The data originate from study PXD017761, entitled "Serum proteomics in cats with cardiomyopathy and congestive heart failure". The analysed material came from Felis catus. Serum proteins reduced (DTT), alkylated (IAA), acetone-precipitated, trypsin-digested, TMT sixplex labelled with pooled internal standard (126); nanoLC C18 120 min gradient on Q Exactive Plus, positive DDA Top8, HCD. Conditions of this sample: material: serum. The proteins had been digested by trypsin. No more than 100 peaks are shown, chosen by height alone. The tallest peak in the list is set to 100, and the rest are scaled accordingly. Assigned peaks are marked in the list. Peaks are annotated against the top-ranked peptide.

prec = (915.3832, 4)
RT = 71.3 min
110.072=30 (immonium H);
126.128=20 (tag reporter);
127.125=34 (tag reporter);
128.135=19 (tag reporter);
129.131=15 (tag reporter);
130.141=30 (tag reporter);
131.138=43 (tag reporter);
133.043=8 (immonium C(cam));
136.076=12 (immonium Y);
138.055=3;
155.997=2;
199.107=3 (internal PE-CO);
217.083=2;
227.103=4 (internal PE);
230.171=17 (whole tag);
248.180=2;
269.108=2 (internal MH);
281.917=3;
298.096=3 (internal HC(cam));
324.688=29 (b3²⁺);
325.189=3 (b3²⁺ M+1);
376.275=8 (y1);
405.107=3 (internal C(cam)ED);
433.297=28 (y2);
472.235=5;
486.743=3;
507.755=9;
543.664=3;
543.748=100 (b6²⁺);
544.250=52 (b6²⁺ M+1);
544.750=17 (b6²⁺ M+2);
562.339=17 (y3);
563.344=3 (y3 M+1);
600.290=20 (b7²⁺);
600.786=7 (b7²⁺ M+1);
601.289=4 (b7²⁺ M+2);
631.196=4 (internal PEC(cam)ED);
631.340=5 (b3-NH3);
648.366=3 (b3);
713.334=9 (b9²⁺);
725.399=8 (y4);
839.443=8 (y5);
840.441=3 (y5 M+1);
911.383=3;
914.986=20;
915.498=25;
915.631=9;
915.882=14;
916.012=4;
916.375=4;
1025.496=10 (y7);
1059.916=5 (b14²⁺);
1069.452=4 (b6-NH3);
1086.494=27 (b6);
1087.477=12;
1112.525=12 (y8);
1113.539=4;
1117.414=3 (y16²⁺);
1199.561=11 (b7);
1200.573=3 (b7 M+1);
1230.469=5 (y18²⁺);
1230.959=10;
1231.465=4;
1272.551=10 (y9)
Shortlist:
  (tmt)-RFDYC(cam)DIPEC(cam)EDEC(cam)MHC(cam)SGENYEGK(tmt) - very strong, 99%
Calculated monoisotopic mass: 3657.4981 Da
Backbone bonds with an ion: 13 of 24
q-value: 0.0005
Protein: Plasminogen (PLG, A0ABI7ZLQ3)
Location: 172-196
Precursor neutral mass: 3657.504 Da
Order not shown by the fragments: R1-D3, Y4-D6, P8-E9, C10-C14, M15-H16, G19-E20